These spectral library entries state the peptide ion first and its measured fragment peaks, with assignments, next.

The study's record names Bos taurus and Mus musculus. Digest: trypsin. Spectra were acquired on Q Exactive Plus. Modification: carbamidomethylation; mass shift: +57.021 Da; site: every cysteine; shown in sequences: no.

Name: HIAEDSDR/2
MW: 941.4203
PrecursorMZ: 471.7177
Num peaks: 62
69.562 59
69.568 40
69.572 43
69.575 16
70.066 95
83.060 10
84.081 60
86.097 172 immonium L/I
92.017 17
110.071 825 immonium H
112.087 48 immonium R-17
113.071 11
129.102 58
138.066 101
141.102 21
147.113 68
157.109 12 y1-18
158.092 54 y1-17
160.043 18
169.096 14
174.005 11
175.119 328 y1
176.020 18
178.053 161
178.134 80
185.129 11 internal-IA
198.124 12
212.103 13
215.139 38
220.927 14
223.155 999 a2
240.133 18
243.133 20
244.166 61
251.150 488 b2
260.040 40
277.075 12
301.168 17
304.177 59 b3-18
322.189 15 b3
322.695 13
331.160 21
357.248 14
358.170 17
359.204 63
377.177 191 y3
393.165 21
403.149 22
420.174 44
421.160 86
438.187 23
453.215 58
454.211 16
455.210 18
462.710 12 precursor-18(2+)
488.246 55
492.204 77 y4
566.255 14 b5
621.241 70 y5
692.284 923 y6
775.389 35
805.368 250 y7
Confidence in the match: 0.99

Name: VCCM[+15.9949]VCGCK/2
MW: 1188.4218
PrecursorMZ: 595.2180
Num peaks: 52
84.045 79
84.081 316 immonium K-17
101.071 104
117.102 571
129.102 474 y1-18
130.086 103 y1-17
133.043 315 immonium C(cam)
136.076 116
142.032 55
147.112 384 y1
167.056 63
172.072 63
175.119 217
232.111 114 a2
239.095 106
241.092 83
243.080 103
260.107 460 b2
285.010 115
287.008 77
299.061 208
321.065 58
355.069 550
357.067 663
364.165 200 y3
468.105 73 internal-CCM[+15.9949]
513.684 168 y8-64(2+)
522.294 220
524.198 499 y4
531.300 999
534.266 70
536.677 86
544.260 69
545.682 516 y8(2+)
552.286 78
554.669 64
567.174 82 b4
568.255 94
578.260 219
617.287 443
618.298 73
619.288 77
623.262 218 y5
634.348 190
706.298 86 y6-64
733.418 73
770.298 226 y6
866.332 545 y7-64
930.331 662 y7
990.452 76
1026.363 86 y8-64
1090.359 97 y8
Confidence in the match: 0.99

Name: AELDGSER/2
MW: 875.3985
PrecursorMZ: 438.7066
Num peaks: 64
70.066 109
72.081 626
74.061 263
84.045 140 immonium E-18
84.081 172
86.092 23
86.097 623 immonium L/I
88.040 77 immonium D
102.055 288 immonium E
104.053 21
110.072 92
115.087 53
129.102 226
130.086 50
138.055 26
141.066 30
143.118 108
147.112 127
155.081 275
158.093 27 y1-17
159.076 68
171.113 58
172.108 26
173.092 999 a2
175.119 227 y1
187.071 55
197.129 77
198.087 58
201.087 861 b2
201.123 49 internal-LD-28
215.138 24
225.124 26
229.118 75 internal-LD
245.077 21
288.203 163
304.159 24 y2
307.684 27
312.900 22
332.662 23
380.187 21
389.181 23
391.193 56 y3
394.702 23
403.229 66
406.850 22
412.526 26
412.857 26
422.194 28
429.699 79 precursor-18(2+)
431.193 21
448.214 715 y4
502.273 26
522.774 21
531.324 25
532.190 23
545.234 28 y5-18
550.271 22
563.241 704 y5
580.289 55
607.299 22
664.316 183
676.325 768 y6
707.339 29
805.371 21 y7
Confidence in the match: 0.99

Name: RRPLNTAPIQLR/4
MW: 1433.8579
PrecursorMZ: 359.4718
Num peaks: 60
101.071 57 immonium Q
112.087 11 immonium R-17
116.071 23
120.081 77
129.102 32
147.113 21
158.092 77 y1-17
171.077 22
175.119 221 y1
183.149 76 internal-PL-28
185.092 34
197.129 19
199.629 19
200.139 40 internal-LN-28
211.144 10 internal-PL
213.087 28
214.155 18
228.134 11 internal-LN
237.486 38
240.813 17
241.061 18
246.155 17
246.180 11
246.489 27
248.179 11
255.120 29
261.163 11
262.176 39 b4(2+)
271.177 31 y2-17
288.202 197 y2
305.193 29
313.702 47 y5(2+)
319.198 88 b5(2+)
333.711 24
339.203 21 internal-PIQ
341.018 23
347.211 43
347.709 60
355.724 249
369.230 82
369.722 519 b6(2+)
381.223 30
382.205 16
383.227 144 b10(3+)
391.243 299
396.235 51 b7-18(2+)
398.251 57 y3-18
399.234 141 y3-17
405.240 999 b7(2+)
416.261 433 y3
431.766 20
432.257 36
453.766 100 b8(2+)
496.311 75
510.309 76 b9(2+)
512.319 11 y4-17
529.345 87 y4
605.338 32
609.372 30 y5-17
626.398 160 y5
Confidence in the match: 0.99

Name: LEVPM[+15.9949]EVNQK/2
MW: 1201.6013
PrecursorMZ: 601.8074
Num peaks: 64
84.045 42 immonium E-18
84.081 58 immonium K-17
86.097 242 immonium L/I
87.055 13 immonium N
101.071 59 immonium Q
102.055 46 immonium E
110.072 30
120.081 56
129.066 32
129.102 114 y1-18
130.086 37 y1-17
136.075 15
143.118 55
147.113 55 y1
169.133 14 internal-VP-28
171.113 18
173.092 17
175.119 60
181.096 13
187.071 15
197.128 32 internal-VP
201.124 15
215.139 278 a2
218.149 33
243.133 999 b2
244.093 15
245.095 33 internal-PM[+15.9949]
256.166 12
258.145 15 y2-17
290.145 28
342.203 61 b3
374.138 31 internal-PM[+15.9949]E
389.215 58 y3
399.211 117 y7-64(2+)
431.210 631 y7(2+)
437.181 13
456.294 29
473.205 47 internal-EVPM[+15.9949]
480.743 103 y8(2+)
488.281 31 y4
533.283 16
586.294 72 b5
587.251 15 internal-PM[+15.9949]EVN
617.323 75 y5
659.369 35
696.345 35
697.326 15 b6-18
700.358 15 y6-64
714.350 35
715.306 33 internal-PM[+15.9949]EVNQ
733.310 13
764.364 56 y6
780.399 14
797.413 301 y7-64
810.373 13
811.375 27
815.459 30
843.391 14 y7-18
861.412 510 y7
896.481 54 y8-64
902.483 13
918.431 34
960.486 81 y8
961.475 17
Confidence in the match: 0.99